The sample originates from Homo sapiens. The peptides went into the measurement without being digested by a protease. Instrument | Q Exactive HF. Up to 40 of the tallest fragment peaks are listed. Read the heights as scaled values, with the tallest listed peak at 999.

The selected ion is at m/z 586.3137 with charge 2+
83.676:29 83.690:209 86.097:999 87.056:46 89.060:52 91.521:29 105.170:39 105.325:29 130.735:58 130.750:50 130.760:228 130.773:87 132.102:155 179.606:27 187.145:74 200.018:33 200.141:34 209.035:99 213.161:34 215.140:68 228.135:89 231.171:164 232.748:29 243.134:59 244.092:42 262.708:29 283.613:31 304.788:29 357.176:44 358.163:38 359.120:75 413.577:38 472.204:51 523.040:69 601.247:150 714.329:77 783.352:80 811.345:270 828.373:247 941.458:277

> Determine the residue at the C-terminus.
The residue is leucine or isoleucine (L/I).

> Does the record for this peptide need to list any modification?
None to report.

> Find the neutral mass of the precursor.
1170.613 Da; that is (m/z − 1.00728) times 2.

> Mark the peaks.
y1 132.102, y2 231.171, b2 243.134, b3 358.163, b4 472.204, b5 601.247, b6 714.329, b7 828.373, b8 941.458, y2-H2O 213.161, b7-NH3 811.345, a2 215.140, int LN-CO 200.141, int LN 228.135, int NE 244.092, int NEL 357.176, int EDN 359.120, immonium L/I 86.097, immonium N 87.056

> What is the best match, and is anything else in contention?
- IEDNELNIVL (confidence 99%)

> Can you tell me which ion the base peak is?
The identity of the m/z 86.097 peak is immonium L/I: the immonium ion of leucine or isoleucine.

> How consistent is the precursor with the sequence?
Expected m/z 586.3139; deviation -0.3 ppm.